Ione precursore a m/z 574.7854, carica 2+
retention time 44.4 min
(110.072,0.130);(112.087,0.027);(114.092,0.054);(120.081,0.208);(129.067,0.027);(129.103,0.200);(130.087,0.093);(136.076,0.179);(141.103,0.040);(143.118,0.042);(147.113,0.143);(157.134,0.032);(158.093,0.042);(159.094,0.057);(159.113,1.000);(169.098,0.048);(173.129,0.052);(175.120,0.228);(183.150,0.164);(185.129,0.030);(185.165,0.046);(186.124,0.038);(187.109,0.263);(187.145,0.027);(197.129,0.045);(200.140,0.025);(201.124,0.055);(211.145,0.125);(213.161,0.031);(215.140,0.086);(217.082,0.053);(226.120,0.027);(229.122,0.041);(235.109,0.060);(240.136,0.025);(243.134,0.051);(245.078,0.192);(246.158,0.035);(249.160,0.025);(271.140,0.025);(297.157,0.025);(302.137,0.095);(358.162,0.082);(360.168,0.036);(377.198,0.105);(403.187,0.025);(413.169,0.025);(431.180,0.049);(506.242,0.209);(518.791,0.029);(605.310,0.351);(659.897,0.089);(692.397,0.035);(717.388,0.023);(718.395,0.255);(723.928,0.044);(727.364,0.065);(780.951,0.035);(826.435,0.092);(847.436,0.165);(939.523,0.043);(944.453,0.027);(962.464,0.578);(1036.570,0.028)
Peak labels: {"y1 +R": 175.120, "y2 +A": 246.158, "y3 +M": 377.198, "y4 +E": 506.242, "y5 +V": 605.310, "y6 +L": 718.395, "y7 +E": 847.436, "y8 +D": 962.464, "b2 +SV": 187.109, "b3 +D": 302.137, "b4 +E": 431.180, "y1-NH3": 158.093, "y3-NH3": 360.168, "y8-H2O": 944.453, "b2-H2O": 169.098, "b4-H2O": 413.169, "a2": 159.113, "a4": 403.187, "int(LV-CO)": 185.165, "int(LV)": 213.161, "int(EL-CO)": 215.140, "int(DE-CO)": 217.082, "int(EL)": 243.134, "int(DE)": 245.078, "int(DEL)": 358.162, "immonium R-NH3": 112.087}
Rank 1: SVDELVEMAR
Assignment confidence: confident, 99%
Mods: none
Formula: C47H81N13O18S
Precursor error: +1.7 ppm
Explained intensity: 62%
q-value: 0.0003

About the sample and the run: Proteins were subjected to digestion with trypsin. These are HCD spectra.